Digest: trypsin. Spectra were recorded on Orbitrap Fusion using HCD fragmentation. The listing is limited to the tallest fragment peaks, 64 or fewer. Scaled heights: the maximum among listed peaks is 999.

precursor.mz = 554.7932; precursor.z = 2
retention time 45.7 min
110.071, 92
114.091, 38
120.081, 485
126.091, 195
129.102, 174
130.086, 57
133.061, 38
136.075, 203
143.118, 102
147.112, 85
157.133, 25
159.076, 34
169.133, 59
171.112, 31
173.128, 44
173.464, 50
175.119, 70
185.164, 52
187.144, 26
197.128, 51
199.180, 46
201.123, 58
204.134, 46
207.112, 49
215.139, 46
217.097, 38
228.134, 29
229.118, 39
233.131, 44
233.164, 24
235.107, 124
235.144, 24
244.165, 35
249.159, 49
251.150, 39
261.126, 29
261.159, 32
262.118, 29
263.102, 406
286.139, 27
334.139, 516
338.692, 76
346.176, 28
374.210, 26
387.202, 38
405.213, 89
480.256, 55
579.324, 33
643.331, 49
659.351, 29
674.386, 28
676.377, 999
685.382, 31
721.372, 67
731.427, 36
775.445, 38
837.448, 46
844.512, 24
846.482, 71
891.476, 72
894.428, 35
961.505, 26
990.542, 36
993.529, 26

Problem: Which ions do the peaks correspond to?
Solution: 120.081 = immonium F, 143.118 = int(AV-CO), 159.076 = int(TG), 169.133 = int(VP-CO), 171.112 = int(AV), 175.119 = y1, 197.128 = int(VP), 235.107 = a2, 263.102 = b2, 286.139 = int(DAV), 334.139 = b3, 338.692 = y6^2, 405.213 = int(VFTG), 480.256 = y4, 579.324 = y5, 659.351 = y6-NH3, 676.377 = y6, 775.445 = y7, 846.482 = y8, 961.505 = y9

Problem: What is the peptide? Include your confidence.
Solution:
- FDAVPVFTGR - 0.99

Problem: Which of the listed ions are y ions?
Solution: y1, y4, y5, y6, y7, y8 and y9.

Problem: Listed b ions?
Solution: b2 and b3.

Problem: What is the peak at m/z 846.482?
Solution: The signal at m/z 846.482 corresponds to y8, namely the last 8 residues (AVPVFTGR), charge 1+.

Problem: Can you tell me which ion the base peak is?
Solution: You are looking at y6 at m/z 676.377, which corresponds to the last 6 residues (PVFTGR), charge 1+.